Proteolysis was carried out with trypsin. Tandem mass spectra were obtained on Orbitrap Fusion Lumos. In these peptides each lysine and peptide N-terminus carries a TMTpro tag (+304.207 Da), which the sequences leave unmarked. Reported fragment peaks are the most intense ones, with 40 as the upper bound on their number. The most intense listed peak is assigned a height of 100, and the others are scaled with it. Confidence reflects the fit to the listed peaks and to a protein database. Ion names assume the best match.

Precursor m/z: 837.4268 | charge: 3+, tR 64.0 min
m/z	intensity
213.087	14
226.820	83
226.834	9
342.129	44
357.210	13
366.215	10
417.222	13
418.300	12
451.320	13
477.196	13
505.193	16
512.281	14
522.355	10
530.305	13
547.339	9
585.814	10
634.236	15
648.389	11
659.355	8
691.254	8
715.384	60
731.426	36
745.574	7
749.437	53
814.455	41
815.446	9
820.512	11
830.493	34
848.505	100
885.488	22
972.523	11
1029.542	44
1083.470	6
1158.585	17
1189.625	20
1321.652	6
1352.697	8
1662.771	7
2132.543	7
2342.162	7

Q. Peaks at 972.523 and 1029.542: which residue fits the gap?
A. The spacing comes out at 57.019. That corresponds to glycine (G), residue mass 57.021.

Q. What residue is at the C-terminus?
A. Residue: arginine (R).

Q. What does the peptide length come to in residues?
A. Residues: 20.

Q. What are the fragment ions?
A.
- 417.222: y3
- 530.305: y4
- 715.384: y6
- 814.455: y7
- 885.488: y8
- 972.523: y9
- 1029.542: y10
- 1158.585: y11
- 1321.652: y12
- 1662.771: y15
- 418.300: b1
- 547.339: b2
- 648.389: b3
- 749.437: b4
- 848.505: b5
- 1189.625: b8
- 1352.697: b9
- 731.426: b4-H2O
- 830.493: b5-H2O
- 820.512: a5
- 213.087: internal-PD
- 342.129: internal-PDE
- 505.193: internal-PDEY
- 634.236: internal-PDEYQ[Deamidated]
- 691.254: internal-PDEYQ[Deamidated]G

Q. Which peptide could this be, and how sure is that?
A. LETTVPDEYQ[Deamidated]GSAVGQINQR (99%)

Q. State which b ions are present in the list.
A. b1, b2, b3, b4, b5, b8 and b9.

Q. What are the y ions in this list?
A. y3, y4, y6, y7, y8, y9, y10, y11, y12 and y15.

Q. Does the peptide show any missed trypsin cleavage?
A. No site was missed.

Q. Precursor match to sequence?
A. Against the calculated m/z of 837.4280, the error is -1.4 ppm.